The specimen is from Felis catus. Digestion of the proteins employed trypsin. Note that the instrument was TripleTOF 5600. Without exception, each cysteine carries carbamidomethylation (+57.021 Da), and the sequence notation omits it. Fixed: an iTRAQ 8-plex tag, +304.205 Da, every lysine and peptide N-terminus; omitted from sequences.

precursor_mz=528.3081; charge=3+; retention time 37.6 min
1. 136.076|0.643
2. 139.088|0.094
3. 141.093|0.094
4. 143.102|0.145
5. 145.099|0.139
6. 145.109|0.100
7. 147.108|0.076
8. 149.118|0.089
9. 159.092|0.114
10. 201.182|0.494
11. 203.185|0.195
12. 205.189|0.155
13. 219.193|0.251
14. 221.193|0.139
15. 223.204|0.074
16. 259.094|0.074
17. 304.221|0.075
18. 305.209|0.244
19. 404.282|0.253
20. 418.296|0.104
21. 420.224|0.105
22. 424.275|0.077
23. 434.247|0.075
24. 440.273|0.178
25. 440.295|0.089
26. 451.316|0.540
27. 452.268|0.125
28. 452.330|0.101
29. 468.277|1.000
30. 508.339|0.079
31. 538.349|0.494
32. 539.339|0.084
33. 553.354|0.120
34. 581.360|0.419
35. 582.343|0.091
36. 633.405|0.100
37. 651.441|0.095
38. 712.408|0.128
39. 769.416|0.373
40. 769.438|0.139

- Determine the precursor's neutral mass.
  1581.902 Da, obtained as 3 × (m/z − 1.00728).

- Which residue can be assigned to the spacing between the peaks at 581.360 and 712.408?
  That is a gap of 131.048, so it matches methionine (M) (residue mass 131.040).

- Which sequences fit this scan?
  YIMGYISK
Certainty: 99%
Other possibilities: none

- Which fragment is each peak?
  451.316: y1 | 538.349: y2 | 651.441: y3 | 468.277: b1 | 581.360: b2 | 712.408: b3 | 769.416: b4 | 440.273: a1 | 553.354: a2 | 136.076: immonium Y

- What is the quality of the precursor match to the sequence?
  m/z calculated: 528.3089. Resulting error: -1.6 ppm.

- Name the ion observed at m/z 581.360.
  Ion: b2. m/z: 581.360. Corresponds to the first 2 residues (YI), charge 1+.

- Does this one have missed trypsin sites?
  None were missed.

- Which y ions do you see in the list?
  y1, y2 and y3.